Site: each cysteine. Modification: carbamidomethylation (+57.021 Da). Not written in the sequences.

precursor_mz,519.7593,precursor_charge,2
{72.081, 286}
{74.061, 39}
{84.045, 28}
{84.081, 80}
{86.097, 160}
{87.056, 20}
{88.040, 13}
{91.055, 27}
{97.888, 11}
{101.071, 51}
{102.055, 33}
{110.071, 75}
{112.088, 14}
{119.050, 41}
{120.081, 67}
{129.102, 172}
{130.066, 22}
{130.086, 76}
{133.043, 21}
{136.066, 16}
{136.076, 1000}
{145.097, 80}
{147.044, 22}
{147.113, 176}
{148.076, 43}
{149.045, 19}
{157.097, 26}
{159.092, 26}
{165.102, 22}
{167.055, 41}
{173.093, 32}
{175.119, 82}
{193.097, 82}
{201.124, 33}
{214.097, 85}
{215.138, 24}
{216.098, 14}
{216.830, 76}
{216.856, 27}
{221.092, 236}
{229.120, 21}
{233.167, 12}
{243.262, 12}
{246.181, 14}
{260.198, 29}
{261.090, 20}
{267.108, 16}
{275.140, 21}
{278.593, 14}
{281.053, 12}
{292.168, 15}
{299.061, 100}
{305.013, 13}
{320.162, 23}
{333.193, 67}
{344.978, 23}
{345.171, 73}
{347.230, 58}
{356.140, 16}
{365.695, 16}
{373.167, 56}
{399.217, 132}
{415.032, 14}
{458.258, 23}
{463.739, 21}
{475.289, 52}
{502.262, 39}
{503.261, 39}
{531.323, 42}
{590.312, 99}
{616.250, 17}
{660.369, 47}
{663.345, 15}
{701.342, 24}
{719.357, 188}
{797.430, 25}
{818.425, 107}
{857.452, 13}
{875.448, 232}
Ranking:
#1 YGVEDQSLK (0.99)
Mods: none
Theoretical neutral mass: 1037.5029 Da
Intensity explained: 65%
Observed mass: 1037.504 Da
Order not shown by the fragments: none
Identified fragments: 136.08 is Imm-Y, 72.08 is Imm-V, 221.09 is b2, 875.45 is y8, 719.36 is y6, 147.11 is y1, 129.10 is y1-H2O, 86.10 is Imm-L/I, 818.43 is y7, 590.31 is y5, 193.10 is a2, 84.08 is Imm-K-NH3, 130.09 is y1-NH3, 347.23 is y3, 475.29 is y4, 101.07 is Imm-Q, 201.12 is internal SL, 102.06 is Imm-E, 260.20 is y2, 84.05 is Imm-E-H2O, 157.10 is internal GV, 701.34 is y6-H2O, 458.26 is y4-NH3, 320.16 is b3, 229.12 is internal VE, 292.17 is a3, 216.10 is internal QS, 88.04 is Imm-D

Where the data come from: Digest: trypsin. Acquired on Q Exactive HF-X with HCD.